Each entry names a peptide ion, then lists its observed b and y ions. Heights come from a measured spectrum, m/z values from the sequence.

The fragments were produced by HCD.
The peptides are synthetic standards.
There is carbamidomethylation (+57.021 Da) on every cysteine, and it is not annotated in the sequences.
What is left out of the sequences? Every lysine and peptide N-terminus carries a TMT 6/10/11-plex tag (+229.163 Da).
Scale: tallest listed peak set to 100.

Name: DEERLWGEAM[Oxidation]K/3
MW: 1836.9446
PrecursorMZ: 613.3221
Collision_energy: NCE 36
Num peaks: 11
345.197 75 b1+
376.276 100 y1+
380.195 100 b4++
474.240 75 b2+
529.777 25 b6++
594.348 25 y3+
603.282 50 b3+
622.809 100 b8++
658.328 50 b9++
747.385 25 y10++
780.412 25 y5+

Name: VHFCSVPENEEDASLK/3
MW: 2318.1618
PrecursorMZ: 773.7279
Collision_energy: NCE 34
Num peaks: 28
233.652 4 b2++
307.187 14 b3++
329.239 17 b1+
376.276 100 y1+
387.202 40 b4++
430.718 36 b5++
480.252 9 b6++
489.360 64 y2+
528.779 1 b7++
576.392 83 y3+
593.300 5 b8++
613.366 24 b3+
647.429 56 y4+
650.321 3 b9++
680.843 19 y10++
714.843 4 b10++
730.378 1 y11++
762.456 50 y5+
773.397 23 b4+
836.877 4 b12++
860.429 44 b5+
891.498 28 y6+
959.497 56 b6+
1020.541 10 y7+
1134.584 10 y8+
1185.592 4 b8+
1263.627 4 y9+
1360.679 13 y10+

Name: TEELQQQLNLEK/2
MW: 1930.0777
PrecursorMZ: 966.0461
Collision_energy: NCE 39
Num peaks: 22
331.218 28 b1+
376.276 81 y1+
460.260 50 b2+
487.298 4 y6++
505.318 43 y2+
589.303 100 b3+
618.402 33 y3+
702.387 59 b4+
732.445 46 y4+
830.446 62 b5+
845.529 31 y5+
958.504 37 b6+
973.588 17 y6+
1086.563 39 b7+
1101.646 15 y7+
1199.647 13 b8+
1229.705 9 y8+
1313.690 12 b9+
1342.789 5 y9+
1426.774 5 b10+
1471.832 3 y10+
1555.817 3 b11+

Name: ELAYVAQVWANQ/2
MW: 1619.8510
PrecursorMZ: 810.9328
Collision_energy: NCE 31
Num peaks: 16
147.076 17 y1+
261.119 29 y2+
332.156 8 y3+
359.213 4 b1+
472.297 6 b2+
518.236 9 y4+
543.334 21 b3+
617.304 1 y5+
706.397 58 b4+
805.466 75 b5+
876.503 51 b6+
1004.561 100 b7+
1103.630 88 b8+
1289.709 12 b9+
1360.746 9 b10+
1474.789 2 b11+